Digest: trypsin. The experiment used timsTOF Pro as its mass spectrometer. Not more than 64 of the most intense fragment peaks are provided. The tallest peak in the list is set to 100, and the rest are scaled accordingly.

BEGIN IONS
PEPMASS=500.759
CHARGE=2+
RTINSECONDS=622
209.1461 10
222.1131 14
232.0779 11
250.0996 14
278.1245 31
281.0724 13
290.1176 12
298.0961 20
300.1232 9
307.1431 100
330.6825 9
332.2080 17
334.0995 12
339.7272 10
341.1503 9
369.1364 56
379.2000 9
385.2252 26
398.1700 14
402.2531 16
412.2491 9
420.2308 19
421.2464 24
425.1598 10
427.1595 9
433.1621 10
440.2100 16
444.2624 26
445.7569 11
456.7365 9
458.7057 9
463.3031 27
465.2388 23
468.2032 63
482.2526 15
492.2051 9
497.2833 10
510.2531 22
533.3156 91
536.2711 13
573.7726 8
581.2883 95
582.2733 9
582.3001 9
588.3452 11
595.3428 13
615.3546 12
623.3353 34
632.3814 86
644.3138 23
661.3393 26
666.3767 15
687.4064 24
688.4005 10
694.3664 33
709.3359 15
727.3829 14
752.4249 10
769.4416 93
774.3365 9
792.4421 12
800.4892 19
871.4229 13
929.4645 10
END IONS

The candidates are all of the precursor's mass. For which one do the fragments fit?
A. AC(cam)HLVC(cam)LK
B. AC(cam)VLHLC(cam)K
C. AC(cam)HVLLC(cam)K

Option C: AC(cam)HVLLC(cam)K. Matched b and y ions stand at 9 for A, 9 for B and 13 for C.

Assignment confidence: 0.99
Explained peaks: 232.08 b2, 290.12 y2-NH3, 298.10 internal C(cam)H, 307.14 y2, 369.14 b3, 385.23 y6++, 420.23 y3, 440.21 a4, 463.30 internal HVLL, 465.24 y7++, 468.20 b4, 510.25 internal C(cam)HVL, 533.32 y4, 581.29 b5, 615.35 y5-NH3, 632.38 y5, 666.38 a6, 694.37 b6, 752.42 y6-NH3, 769.44 y6, 929.46 y7